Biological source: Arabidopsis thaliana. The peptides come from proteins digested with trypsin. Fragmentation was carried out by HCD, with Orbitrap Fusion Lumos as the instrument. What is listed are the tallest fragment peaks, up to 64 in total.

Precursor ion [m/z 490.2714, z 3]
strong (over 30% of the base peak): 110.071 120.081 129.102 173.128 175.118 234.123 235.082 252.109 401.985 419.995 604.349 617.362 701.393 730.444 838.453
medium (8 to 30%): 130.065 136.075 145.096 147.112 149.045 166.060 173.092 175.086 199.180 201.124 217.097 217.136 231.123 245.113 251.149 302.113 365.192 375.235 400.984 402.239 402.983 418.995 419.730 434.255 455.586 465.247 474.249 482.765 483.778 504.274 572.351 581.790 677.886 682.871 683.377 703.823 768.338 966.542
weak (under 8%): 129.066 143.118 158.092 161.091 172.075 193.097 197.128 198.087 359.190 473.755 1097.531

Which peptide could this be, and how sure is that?
- NFGAIKHEGIQVR - 99%

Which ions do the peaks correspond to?
175.118 (y1+); 572.351 (y5+); 701.393 (y6+); 838.453 (y7+); 419.730 (y7++); 966.542 (y8+); 483.778 (y8++); 604.349 (y11++); 677.886 (y12++); 158.092 (y1-NH3+); 683.377 (y6-H2O+); 302.113 (b3-NH3+); 234.123 (a2+); 110.071 (Imm-H); 120.081 (Imm-F)

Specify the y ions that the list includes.
y1, y5, y6, y7, y8, y11 and y12.